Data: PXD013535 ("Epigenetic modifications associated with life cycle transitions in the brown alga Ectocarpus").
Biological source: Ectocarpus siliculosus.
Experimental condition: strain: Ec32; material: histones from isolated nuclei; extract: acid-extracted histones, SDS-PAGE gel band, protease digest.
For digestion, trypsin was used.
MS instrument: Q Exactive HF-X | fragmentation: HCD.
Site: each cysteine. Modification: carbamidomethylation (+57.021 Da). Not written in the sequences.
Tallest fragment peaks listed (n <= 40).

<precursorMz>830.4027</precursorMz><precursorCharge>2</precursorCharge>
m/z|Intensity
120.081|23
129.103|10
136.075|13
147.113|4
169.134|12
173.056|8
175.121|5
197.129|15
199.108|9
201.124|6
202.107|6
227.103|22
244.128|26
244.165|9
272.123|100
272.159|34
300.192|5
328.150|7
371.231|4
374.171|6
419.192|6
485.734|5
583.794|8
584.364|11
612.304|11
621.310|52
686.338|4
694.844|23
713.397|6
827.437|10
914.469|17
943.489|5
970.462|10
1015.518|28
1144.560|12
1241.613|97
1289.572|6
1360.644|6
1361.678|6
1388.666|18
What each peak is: 272.159 y3, 371.231 y4, 713.397 y7, 827.437 y8, 914.469 y9, 1015.518 y10, 1144.560 y11, 1241.613 y12, 621.310 y12^2, 694.844 y13^2, 173.056 b2, 272.123 b3, 419.192 b4, 1289.572 b12, 612.304 y12-H2O^2, 686.338 y13-NH3^2, 244.128 a3, 169.134 int. VP-CO, 197.129 int. VP, 199.108 int. PE-CO, 227.103 int. PE, 328.150 int. PET, 374.171 int. FPE, 120.081 Imm-F
Putative peptide: DGVFPETSNEGRVPVG
Estimated confidence: near certain, 99%
Modified residues: none | Molecular formula: C71H110N20O26 | Calculated monoisotopic mass: 1658.7900 Da | Error: +0.5 ppm | Matched intensity: 81% | Source protein: Photosystem I reaction center subunit II (psaD, D1J785) | Protein's organism: Ectocarpus siliculosus | Cleavage: one end was not made by the enzyme